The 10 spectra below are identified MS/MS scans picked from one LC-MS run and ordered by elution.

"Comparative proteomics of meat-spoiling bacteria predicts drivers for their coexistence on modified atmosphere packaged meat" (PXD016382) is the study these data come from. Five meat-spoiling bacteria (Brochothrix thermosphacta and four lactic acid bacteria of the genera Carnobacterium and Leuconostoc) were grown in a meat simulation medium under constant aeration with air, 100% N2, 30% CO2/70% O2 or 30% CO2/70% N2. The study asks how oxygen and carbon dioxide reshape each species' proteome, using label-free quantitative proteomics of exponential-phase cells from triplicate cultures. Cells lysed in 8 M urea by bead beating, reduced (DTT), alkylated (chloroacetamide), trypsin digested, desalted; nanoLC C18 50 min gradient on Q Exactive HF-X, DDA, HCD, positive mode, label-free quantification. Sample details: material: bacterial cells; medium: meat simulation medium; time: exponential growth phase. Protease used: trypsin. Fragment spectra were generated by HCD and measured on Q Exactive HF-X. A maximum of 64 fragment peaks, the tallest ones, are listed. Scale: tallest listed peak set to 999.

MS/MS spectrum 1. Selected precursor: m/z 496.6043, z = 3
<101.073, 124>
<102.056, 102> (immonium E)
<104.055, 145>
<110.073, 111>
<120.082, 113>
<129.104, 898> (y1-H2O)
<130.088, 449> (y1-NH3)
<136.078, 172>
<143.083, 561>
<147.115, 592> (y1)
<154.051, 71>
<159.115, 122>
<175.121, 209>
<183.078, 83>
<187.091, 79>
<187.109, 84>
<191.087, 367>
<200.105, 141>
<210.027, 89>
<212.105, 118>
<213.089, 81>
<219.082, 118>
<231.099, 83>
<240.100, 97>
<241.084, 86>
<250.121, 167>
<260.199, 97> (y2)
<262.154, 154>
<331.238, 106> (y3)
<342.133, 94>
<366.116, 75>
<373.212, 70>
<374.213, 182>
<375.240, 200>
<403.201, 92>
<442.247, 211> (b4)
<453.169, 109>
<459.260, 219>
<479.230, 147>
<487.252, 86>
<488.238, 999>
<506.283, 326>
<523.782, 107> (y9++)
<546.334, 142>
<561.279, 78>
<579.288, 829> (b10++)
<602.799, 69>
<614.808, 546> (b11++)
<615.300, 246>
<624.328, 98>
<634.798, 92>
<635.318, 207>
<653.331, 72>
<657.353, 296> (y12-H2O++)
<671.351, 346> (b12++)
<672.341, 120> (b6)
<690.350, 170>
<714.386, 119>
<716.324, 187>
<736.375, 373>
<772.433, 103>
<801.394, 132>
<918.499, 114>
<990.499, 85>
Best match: RAVDTERDVDALK
Est. probability: 0.90
Neutral mass: 1486.791 Da

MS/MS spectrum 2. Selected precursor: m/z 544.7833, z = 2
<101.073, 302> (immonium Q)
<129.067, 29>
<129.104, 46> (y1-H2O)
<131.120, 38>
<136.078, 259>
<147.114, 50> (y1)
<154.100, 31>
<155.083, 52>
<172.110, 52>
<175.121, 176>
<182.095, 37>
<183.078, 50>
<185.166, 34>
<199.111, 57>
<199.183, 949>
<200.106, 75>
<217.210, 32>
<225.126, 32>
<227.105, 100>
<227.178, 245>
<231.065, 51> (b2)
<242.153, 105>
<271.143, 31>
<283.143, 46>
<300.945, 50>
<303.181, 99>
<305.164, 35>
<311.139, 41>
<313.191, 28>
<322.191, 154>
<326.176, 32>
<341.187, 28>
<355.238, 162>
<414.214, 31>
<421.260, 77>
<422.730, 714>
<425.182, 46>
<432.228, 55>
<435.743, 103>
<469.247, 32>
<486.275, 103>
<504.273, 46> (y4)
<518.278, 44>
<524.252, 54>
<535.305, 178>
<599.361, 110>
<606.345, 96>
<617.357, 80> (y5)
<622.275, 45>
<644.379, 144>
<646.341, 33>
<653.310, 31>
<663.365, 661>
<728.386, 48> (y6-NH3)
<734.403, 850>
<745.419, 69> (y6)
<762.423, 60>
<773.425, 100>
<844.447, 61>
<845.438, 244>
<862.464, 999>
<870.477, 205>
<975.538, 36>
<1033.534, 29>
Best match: DDIQIDIEK
Est. probability: 0.90
Neutral mass: 1087.552 Da
Further peaks fit a co-eluting peptide: LIQAGANVFR, 2+, precursor 544.82. Ions: 175.121: y1 | 227.178: b2 | 322.191: y2 | 355.238: b3 | 421.260: y3 | 535.305: y4 | 606.345: y5 | 663.365: y6 | 734.403: y7 | 862.464: y8

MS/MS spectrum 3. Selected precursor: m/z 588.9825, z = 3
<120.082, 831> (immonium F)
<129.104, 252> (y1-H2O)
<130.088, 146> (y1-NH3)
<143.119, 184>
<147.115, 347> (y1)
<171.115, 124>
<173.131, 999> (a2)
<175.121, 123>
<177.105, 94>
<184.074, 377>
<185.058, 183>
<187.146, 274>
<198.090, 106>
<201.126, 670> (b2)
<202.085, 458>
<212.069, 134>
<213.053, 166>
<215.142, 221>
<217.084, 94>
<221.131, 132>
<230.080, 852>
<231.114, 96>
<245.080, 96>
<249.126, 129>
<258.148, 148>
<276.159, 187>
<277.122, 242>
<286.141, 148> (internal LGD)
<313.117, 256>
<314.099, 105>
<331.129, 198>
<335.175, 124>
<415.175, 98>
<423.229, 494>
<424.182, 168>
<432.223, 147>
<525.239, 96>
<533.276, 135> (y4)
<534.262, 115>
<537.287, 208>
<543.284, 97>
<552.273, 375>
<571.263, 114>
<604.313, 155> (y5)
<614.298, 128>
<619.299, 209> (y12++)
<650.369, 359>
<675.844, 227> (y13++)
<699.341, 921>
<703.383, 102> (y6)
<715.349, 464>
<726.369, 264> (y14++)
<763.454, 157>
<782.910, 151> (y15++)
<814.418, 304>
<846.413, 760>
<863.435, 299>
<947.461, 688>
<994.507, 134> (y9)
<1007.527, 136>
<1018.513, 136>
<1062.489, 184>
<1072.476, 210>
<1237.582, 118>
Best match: SIITLGDAGSFVADRDK
Est. probability: 0.99
Neutral mass: 1763.926 Da
Further peaks fit a co-eluting peptide: NDTFFEFEK, 2+, precursor 588.77. Ions: 230.080: b2 | 276.159: y2 | 331.129: b3 | 423.229: y3 | 552.273: y4 | 699.341: y5 | 846.413: y6 | 947.461: y7 | 1062.489: y8

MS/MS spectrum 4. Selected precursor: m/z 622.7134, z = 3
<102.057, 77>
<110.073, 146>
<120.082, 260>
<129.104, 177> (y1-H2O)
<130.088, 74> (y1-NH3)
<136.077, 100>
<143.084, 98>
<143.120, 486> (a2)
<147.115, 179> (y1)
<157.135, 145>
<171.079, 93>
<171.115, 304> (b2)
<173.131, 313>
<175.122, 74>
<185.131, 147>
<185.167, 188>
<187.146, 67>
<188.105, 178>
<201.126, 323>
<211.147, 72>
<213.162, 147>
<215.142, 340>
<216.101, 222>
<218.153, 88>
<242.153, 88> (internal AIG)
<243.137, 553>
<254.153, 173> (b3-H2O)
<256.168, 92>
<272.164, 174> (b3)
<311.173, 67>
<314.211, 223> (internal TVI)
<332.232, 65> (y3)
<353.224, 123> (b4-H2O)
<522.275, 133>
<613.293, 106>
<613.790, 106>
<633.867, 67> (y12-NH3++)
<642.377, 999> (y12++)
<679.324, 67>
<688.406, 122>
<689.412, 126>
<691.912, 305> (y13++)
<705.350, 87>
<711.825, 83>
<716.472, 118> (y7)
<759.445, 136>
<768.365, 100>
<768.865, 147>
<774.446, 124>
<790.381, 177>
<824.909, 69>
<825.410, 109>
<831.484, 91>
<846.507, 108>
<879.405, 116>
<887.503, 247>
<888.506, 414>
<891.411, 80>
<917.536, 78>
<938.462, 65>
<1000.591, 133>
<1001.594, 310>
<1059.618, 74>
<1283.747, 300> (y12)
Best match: AVTVIVPDNQLSLAIGKK
Est. probability: 0.90
Neutral mass: 1865.118 Da
Further peaks fit a co-eluting peptide: IEIGAASLELAR, 2+, precursor 621.87. Ions: 175.122: y1 | 243.137: b2 | 688.406: y6 | 759.445: y7 | 887.503: y9 | 1000.591: y10

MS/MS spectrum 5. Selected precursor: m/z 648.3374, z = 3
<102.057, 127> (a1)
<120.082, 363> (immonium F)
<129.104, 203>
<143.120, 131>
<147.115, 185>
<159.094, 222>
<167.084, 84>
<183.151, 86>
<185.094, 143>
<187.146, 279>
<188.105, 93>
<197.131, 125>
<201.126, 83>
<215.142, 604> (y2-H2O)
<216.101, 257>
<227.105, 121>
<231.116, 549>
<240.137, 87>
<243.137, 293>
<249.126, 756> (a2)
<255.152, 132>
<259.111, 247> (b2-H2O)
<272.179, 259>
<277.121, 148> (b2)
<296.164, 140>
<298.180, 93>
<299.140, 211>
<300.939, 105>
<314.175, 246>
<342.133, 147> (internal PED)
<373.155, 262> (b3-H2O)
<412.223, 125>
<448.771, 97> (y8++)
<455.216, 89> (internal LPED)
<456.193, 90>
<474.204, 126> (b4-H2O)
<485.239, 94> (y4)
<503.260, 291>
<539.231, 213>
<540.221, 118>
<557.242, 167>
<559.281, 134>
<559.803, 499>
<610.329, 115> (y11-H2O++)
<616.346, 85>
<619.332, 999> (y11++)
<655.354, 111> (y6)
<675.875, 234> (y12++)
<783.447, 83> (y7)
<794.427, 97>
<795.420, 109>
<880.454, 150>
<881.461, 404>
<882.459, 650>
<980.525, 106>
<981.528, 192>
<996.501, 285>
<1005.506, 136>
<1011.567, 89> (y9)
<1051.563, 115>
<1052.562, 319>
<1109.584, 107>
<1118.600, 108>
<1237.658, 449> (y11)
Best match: EFNTTLPEDLKGLHDLT
Est. probability: 0.99
Neutral mass: 1941.990 Da

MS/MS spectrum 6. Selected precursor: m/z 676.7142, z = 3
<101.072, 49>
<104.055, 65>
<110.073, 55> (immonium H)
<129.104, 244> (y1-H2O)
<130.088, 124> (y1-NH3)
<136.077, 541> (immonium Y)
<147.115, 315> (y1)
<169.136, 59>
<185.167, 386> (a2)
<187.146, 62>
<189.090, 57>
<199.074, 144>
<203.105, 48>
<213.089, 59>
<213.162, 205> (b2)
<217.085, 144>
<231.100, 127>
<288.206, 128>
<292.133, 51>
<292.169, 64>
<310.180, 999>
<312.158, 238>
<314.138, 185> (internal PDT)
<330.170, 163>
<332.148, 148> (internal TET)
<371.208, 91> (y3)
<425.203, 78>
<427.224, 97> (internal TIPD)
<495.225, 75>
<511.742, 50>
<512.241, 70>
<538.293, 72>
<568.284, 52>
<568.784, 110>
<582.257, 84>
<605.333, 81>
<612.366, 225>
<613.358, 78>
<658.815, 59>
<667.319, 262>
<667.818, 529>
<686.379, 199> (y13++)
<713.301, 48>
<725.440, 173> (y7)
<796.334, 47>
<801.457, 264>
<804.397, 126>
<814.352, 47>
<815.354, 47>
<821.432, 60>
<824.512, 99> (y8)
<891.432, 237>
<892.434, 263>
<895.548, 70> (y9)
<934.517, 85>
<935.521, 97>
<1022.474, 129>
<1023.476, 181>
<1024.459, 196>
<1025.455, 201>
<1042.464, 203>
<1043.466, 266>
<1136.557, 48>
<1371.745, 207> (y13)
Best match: VLTETIPDTYAVLGAIHSK
Est. probability: 0.90
Neutral mass: 2027.121 Da

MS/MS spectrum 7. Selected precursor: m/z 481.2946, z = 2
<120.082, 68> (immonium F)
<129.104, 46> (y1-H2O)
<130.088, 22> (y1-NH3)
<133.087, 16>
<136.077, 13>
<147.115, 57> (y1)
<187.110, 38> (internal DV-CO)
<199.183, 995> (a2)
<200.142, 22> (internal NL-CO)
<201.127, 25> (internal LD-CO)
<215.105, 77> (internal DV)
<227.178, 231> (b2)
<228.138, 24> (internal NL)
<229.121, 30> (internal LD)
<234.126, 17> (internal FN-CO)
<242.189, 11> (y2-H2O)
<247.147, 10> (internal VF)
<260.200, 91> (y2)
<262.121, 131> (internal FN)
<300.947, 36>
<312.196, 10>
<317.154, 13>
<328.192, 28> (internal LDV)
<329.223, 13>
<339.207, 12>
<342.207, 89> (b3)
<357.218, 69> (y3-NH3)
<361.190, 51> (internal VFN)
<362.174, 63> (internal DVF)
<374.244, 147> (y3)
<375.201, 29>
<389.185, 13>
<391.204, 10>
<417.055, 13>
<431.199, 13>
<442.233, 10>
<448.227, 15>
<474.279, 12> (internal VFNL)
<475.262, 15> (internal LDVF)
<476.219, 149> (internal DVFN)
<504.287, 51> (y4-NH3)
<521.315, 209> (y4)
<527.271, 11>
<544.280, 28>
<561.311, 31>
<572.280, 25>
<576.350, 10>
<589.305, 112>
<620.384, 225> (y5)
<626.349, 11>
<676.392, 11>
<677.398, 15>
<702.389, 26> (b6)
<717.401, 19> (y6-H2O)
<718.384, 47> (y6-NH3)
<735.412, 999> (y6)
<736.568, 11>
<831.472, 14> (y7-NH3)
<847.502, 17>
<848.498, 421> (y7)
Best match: ILDVFNLK
Est. probability: 0.99
Neutral mass: 960.575 Da

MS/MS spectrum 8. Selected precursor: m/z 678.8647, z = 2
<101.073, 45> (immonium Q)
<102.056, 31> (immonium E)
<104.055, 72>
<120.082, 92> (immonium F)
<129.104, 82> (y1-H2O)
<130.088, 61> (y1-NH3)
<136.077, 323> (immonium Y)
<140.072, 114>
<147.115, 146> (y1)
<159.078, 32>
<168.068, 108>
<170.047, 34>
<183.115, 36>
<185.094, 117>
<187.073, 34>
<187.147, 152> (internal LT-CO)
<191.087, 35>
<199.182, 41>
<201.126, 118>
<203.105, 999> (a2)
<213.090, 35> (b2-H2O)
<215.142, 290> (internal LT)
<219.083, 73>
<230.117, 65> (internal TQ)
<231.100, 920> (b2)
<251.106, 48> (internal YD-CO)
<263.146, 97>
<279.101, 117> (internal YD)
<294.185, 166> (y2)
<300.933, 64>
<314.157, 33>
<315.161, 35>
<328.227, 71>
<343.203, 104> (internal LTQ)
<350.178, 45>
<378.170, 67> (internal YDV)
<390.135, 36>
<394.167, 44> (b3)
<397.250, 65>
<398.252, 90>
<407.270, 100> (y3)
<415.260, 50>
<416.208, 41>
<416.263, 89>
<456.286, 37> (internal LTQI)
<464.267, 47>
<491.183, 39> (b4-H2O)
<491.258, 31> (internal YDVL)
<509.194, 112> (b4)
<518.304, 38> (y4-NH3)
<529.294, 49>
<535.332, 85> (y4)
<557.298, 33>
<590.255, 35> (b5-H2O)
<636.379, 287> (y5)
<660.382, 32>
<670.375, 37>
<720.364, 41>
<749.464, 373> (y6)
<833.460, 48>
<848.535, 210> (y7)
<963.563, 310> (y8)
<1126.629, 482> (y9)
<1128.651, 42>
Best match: TEYDVLTQIFK
Est. probability: 0.99
Neutral mass: 1355.715 Da

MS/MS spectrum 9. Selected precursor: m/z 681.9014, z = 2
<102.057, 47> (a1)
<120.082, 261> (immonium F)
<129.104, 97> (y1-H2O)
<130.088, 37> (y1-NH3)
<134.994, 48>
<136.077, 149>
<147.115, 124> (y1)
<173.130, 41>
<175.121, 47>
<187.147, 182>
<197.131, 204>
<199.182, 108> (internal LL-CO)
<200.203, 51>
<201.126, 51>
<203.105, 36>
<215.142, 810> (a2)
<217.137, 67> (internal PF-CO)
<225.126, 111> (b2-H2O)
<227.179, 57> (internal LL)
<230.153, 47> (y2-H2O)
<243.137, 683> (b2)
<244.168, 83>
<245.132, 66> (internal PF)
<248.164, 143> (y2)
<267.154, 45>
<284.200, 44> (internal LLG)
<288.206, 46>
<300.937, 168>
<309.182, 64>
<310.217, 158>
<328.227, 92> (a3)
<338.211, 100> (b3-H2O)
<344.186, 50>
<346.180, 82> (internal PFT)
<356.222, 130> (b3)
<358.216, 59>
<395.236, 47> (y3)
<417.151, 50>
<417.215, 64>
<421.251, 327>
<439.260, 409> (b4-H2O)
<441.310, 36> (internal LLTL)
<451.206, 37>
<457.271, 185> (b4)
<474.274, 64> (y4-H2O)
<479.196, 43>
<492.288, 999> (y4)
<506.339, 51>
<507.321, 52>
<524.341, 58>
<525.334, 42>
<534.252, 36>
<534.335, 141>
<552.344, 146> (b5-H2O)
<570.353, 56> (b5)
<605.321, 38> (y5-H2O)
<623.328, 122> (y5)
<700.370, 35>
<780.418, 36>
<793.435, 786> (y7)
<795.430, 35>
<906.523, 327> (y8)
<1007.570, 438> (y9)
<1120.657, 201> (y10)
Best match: ELLTLLGMPFTK
Est. probability: 0.90
Neutral mass: 1361.788 Da

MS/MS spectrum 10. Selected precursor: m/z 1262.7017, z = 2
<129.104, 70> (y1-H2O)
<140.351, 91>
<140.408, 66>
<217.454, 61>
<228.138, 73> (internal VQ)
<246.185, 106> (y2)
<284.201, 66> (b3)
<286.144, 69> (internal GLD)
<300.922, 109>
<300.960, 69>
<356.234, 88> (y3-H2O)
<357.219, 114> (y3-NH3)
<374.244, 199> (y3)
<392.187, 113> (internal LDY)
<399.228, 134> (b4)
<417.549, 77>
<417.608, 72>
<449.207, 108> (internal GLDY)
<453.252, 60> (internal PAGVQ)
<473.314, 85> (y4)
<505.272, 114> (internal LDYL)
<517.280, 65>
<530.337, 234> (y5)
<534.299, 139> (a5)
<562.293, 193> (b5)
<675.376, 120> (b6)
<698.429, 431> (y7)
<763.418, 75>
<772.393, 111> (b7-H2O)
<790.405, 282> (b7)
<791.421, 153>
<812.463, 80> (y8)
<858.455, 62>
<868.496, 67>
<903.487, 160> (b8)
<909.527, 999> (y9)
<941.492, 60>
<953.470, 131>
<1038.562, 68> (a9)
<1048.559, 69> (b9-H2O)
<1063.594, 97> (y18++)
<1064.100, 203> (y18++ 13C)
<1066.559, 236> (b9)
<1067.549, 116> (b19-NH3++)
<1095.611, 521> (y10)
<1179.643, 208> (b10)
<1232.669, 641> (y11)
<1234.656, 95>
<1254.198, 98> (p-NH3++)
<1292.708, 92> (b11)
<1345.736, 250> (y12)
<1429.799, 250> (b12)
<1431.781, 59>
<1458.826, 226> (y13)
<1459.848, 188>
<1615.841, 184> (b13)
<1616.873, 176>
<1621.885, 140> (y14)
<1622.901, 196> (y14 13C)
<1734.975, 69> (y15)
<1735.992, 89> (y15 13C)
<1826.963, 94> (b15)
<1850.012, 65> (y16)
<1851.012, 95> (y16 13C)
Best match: LGLDYLDLYLIHWPNPAGVQVK
Est. probability: 0.99
Neutral mass: 2523.389 Da